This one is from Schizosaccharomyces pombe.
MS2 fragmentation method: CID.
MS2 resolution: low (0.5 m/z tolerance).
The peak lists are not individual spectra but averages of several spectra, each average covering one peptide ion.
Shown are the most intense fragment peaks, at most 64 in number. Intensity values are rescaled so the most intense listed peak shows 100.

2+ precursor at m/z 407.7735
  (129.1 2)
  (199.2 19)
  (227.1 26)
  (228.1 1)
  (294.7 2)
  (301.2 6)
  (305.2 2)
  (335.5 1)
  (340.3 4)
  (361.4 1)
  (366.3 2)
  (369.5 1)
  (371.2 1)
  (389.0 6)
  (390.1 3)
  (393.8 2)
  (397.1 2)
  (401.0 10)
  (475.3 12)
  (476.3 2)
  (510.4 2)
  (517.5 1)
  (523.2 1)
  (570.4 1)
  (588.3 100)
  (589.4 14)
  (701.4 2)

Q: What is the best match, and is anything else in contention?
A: LLLAVASK (near certain)

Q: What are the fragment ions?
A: 129.1 is y1-H2O | 199.2 is a2 | 227.1 is b2 | 294.7 is y6 2+ | 305.2 is y3 | 340.3 is b3 | 475.3 is y5 | 476.3 is y5 iso1 | 510.4 is b5 | 570.4 is y6-H2O | 588.3 is y6 | 589.4 is y6 iso1 | 701.4 is y7

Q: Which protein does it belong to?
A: Large ribosomal subunit protein mL53 (mrpl44, P62506), residues 26 to 33.